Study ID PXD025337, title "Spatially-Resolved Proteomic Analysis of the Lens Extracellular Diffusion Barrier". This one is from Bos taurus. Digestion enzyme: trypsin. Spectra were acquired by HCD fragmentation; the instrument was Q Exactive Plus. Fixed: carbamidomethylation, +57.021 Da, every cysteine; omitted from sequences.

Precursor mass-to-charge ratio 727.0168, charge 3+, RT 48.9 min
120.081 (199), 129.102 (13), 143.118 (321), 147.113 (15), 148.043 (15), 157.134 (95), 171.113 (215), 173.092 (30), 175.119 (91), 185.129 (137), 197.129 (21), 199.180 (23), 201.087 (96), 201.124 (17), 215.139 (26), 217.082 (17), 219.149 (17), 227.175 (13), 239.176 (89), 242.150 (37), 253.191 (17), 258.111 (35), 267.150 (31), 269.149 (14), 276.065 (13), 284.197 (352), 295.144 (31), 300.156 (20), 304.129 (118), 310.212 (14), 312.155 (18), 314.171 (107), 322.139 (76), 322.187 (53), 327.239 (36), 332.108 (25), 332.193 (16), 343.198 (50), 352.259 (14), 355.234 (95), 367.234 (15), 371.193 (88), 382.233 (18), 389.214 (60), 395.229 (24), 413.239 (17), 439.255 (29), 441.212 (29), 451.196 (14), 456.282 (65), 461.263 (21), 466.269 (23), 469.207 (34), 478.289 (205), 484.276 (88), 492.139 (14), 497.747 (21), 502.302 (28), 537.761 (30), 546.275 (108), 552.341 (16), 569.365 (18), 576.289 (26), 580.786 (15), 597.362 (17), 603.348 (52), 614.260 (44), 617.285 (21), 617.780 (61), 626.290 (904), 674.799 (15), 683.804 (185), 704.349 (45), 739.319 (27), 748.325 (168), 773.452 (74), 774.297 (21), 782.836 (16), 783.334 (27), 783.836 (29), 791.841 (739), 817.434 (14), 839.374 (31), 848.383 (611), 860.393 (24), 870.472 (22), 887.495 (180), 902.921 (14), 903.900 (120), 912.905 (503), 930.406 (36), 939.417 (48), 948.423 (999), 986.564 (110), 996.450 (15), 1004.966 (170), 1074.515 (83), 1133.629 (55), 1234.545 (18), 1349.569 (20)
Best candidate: GLIAELSEDCPCIQDRFR, 0.99
Modified residues: only the fixed ones
Chemical formula: C91H147N27O31S2
Backbone bonds with an ion: 13 of 17
Source protein: Gamma-crystallin C (CRYGC, Q28088)
Measured neutral mass: 2178.029 Da
Assigned peaks:
| m/z | ion |
|---|---|
| 120.081 | F immonium |
| 143.118 | a2+ |
| 157.134 | int(IA-CO) |
| 171.113 | b2+ |
| 173.092 | int(AE-CO) |
| 175.119 | y1+ |
| 185.129 | int(IA) |
| 199.180 | int(LI-CO) |
| 201.087 | int(AE) |
| 201.124 | int(LS) |
| 217.082 | int(SE) |
| 227.175 | int(LI) |
| 242.150 | int(IQ) |
| 276.065 | int(DC) |
| 284.197 | b3+ |
| 314.171 | int(IAE) |
| 322.187 | y2+ |
| 327.239 | a4+ |
| 332.108 | int(SED) |
| 355.234 | b4+ |
| 456.282 | a5+ |
| 461.263 | y3-NH3+ |
| 466.269 | b5-H2O+ |
| 478.289 | y3+ |
| 484.276 | b5+ |
| 492.139 | int(SEDC) |
| 497.747 | y7++ |
| 537.761 | y8-NH3++ |
| 546.275 | y8++ |
| 569.365 | a6+ |
| 576.289 | y4-NH3+ |
| 597.362 | b6+ |
| 614.260 | int(PCIQD) |
| 617.285 | y9-H2O++ |
| 617.780 | y9-NH3++ |
| 626.290 | y9++ |
| 674.799 | y10-H2O++ |
| 683.804 | y10++ |
| 704.349 | y5-NH3+ |
| 739.319 | y11-H2O++ |
| 748.325 | y11++ |
| 782.836 | y12-H2O++ |
| 783.334 | y12-NH3++ |
| 783.836 | y12-NH3++ isotope |
| 791.841 | y12++ |
| 817.434 | y6-NH3+ |
| 839.374 | y13-H2O++ |
| 848.383 | y13++ |
| 903.900 | y14-H2O++ |
| 912.905 | y14++ |
| 939.417 | y15-H2O++ |
| 948.423 | y15++ |
| 996.450 | y16-NH3++ |
| 1004.966 | y16++ |
| 1074.515 | y8-NH3+ |
| 1234.545 | y9-NH3+ |
| 1349.569 | y10-NH3+ |
Likely interfering peptide: SSFFVNGLTLGGQK/2 at m/z 727.89, with y1+ 147.113, b3+ 322.139, y3+ 332.193, y4+ 389.214, b4+ 469.207, y5+ 502.302, y6+ 603.348, y8+ 773.452, y9+ 887.495, y10+ 986.564, y11+ 1133.629